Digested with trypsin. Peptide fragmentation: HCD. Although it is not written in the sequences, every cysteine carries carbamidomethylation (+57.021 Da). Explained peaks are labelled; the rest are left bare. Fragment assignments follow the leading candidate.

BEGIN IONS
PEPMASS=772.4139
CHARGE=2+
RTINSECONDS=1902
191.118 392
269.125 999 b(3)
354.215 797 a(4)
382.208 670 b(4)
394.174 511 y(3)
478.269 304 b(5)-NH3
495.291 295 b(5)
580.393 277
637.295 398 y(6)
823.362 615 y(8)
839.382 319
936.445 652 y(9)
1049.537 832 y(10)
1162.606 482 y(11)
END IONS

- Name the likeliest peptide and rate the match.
  PGNIILIADGSVSCK (0.99)

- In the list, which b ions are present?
  b3, b4 and b5.

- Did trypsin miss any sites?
  Count: 0.

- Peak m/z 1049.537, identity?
  Ion y(10) is the peak at m/z 1049.537: the last 10 residues (LIADGSVSCK), charge 1+.

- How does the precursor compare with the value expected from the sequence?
  Calculated m/z 772.4111 implies an error of +3.7 ppm.